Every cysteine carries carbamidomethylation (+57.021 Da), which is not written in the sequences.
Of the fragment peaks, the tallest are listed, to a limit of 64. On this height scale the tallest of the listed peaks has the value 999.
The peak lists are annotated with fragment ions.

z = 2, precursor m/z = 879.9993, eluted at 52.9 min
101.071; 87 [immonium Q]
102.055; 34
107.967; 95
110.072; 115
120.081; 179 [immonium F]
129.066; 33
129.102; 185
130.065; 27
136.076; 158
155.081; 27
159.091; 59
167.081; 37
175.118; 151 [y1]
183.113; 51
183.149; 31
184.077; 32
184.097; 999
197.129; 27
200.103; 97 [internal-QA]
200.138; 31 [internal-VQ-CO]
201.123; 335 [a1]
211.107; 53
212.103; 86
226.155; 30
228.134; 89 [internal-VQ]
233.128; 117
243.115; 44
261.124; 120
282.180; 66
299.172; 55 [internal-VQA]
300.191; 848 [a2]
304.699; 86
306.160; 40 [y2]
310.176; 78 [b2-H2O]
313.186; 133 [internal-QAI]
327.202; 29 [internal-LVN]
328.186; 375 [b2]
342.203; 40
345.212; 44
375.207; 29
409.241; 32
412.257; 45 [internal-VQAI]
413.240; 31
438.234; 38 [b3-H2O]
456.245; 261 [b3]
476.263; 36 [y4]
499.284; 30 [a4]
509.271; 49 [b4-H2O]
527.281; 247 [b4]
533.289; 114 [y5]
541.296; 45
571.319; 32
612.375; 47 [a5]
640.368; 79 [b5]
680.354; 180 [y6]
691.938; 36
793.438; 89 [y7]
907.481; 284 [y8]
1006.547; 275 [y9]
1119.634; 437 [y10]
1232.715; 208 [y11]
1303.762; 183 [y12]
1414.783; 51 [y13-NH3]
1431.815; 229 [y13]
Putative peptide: K(+100.02)VQAILVNIFGGIMR (prob. 99%)
Elemental formula: C80H135N21O21S
Monoisotopic mass: 1757.9862 Da
Bonds covered: 12 of 14
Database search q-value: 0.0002
Protein's organism: Mus musculus
Precursor neutral mass: 1757.984 Da
Stretches of unproven order: K1-V2, G12-I13

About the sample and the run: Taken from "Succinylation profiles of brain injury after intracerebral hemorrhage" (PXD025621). The specimen is from Mus musculus. Experimental condition: strain: C57BL/6; material: brain tissue; treatment: sham (saline injection); time: 3 days after surgery; extract: succinyllysine-enriched peptides. Protease: trypsin. Instrument: Q Exactive HF; fragmentation: HCD.